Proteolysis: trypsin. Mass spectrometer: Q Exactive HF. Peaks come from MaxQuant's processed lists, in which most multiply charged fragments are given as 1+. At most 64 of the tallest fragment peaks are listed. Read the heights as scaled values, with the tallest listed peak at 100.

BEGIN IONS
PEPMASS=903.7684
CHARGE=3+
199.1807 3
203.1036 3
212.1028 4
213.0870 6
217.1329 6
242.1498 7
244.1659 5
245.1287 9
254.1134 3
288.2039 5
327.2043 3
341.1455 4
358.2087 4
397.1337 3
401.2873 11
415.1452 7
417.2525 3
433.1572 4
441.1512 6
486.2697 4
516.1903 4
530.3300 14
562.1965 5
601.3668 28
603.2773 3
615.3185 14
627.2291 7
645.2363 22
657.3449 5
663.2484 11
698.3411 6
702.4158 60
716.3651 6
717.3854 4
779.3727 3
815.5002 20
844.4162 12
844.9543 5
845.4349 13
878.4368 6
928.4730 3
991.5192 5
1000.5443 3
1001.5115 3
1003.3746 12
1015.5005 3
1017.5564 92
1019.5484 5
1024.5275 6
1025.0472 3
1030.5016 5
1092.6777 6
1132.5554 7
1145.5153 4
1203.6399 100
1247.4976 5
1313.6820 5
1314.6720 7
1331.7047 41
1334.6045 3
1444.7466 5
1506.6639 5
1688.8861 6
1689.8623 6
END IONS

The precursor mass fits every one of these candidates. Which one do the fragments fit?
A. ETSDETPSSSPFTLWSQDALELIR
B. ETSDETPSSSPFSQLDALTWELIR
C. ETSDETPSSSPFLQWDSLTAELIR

It's C: ETSDETPSSSPFLQWDSLTAELIR.

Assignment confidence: almost certain, 99%
Peak identities:
a2	203.10
b2-H2O	213.09
int(PF-CO)	217.13
int(LQ)	242.15
int(PF)	245.13
y2	288.20
y3	401.29
b4-H2O	415.15
b4	433.16
int(PFLQ)	486.27
y4	530.33
b5	562.20
y5	601.37
int(PSSSPF)	603.28
b6-H2O	645.24
y11-H2O(2+)	657.34
b6	663.25
y6	702.42
y7	815.50
y14(2+)	844.95
y9	1017.56
y10	1203.64
b12-H2O	1247.50
y11-H2O	1313.68
y11-NH3	1314.67
y11	1331.70
b14	1506.66